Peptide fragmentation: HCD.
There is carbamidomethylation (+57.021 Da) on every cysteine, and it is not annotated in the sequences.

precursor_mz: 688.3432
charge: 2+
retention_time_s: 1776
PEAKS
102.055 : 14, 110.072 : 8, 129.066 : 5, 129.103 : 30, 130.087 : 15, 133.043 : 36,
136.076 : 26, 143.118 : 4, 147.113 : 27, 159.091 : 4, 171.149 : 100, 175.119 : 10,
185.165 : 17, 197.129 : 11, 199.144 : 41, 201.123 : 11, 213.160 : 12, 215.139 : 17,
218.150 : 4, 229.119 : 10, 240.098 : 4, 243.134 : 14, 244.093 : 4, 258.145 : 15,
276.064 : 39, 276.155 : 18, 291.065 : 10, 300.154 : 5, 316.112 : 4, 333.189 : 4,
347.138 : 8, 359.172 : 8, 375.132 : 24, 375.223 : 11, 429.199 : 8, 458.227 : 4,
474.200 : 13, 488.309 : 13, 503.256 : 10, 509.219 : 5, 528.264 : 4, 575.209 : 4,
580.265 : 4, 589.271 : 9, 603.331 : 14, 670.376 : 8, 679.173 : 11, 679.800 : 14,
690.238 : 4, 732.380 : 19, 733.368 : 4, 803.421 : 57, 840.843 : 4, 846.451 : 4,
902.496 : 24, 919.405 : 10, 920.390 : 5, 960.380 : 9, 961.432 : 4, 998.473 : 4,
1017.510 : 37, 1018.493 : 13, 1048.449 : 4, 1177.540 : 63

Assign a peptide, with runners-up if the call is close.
{"VVCDVAEDLVEK": 0.99}

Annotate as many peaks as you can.
171.149 a2; 1177.540 y10; 803.421 y7; 199.144 b2; 276.064 int CD; 1017.510 y9; 133.043 Imm-C(cam); 129.103 y1-H2O; 147.113 y1; 375.132 int VCD; 902.496 y8; 732.380 y6; 276.155 y2; 185.165 int LV-CO; 130.087 y1-NH3; 258.145 y2-H2O; 102.055 Imm-E; 603.331 y5; 474.200 b4; 488.309 y4; 213.160 int LV; 201.123 int DL-CO; 375.223 y3; 229.119 int DL; 589.271 y10^2+; 429.199 int AEDL; 359.172 b3; 300.154 int VAE; 316.112 int AED; 580.265 y10-H2O^2+

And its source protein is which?
Glia maturation factor beta (GMFB, P60983), residues 6 to 17.